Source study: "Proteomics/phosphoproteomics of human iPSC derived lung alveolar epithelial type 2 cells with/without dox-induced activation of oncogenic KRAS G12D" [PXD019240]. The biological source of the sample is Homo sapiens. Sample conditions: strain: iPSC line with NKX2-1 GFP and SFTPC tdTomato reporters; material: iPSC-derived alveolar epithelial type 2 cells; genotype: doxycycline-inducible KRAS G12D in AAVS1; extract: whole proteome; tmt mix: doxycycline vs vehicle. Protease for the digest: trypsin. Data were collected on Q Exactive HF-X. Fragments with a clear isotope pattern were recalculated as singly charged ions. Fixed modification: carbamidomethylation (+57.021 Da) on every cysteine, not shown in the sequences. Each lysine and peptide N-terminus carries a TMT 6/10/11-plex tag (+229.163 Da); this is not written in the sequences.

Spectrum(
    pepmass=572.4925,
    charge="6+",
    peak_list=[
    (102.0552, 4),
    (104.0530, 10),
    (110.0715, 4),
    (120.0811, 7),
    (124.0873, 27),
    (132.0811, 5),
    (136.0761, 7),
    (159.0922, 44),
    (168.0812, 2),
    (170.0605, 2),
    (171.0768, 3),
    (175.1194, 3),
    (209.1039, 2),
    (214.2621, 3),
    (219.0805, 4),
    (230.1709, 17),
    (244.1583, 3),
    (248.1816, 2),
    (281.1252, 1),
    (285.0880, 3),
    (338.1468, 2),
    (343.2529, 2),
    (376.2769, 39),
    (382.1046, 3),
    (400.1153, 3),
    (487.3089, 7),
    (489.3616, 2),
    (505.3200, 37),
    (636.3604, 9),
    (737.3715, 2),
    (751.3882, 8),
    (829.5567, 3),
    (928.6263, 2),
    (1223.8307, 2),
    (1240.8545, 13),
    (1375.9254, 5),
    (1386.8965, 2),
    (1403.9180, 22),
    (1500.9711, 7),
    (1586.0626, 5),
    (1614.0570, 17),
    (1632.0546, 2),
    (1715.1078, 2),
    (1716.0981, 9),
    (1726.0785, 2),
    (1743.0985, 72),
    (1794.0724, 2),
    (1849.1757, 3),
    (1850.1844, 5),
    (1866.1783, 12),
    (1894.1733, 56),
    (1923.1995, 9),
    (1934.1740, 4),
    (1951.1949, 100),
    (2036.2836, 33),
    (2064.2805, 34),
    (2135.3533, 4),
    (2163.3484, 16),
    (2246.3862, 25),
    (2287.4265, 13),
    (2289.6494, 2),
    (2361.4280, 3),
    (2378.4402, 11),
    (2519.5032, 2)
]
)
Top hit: RGILTLKYPIEHGIITNWDDMEK
Est. probability: 99%
Molecular formula: C148[13C]12H256N35[15N]3O42S; Precursor error: +0.4 ppm; Intensity explained: 52%; Cleavages seen: 11 of 22; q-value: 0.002
Interpreted peaks: immonium E (102.0552); immonium M (104.0530); immonium H (110.0715); immonium Y (136.0761); immonium W (159.0922); tag ion (230.1709); y2-H2O++ (244.1583); y1 (376.2769); y2-H2O (487.3089); y2 (505.3200); y3 (636.3604); y4 (751.3882); b7-NH3 (1223.8307); b7 (1240.8545); a8 (1375.9254); b8-NH3 (1386.8965); b8 (1403.9180); b9 (1500.9711); a10 (1586.0626); b10 (1614.0570); a11 (1715.1078); b11-NH3 (1726.0785); b11 (1743.0985); a15 (2135.3533); b15 (2163.3484); b16-H2O (2246.3862); b17-NH3 (2361.4280); b17 (2378.4402)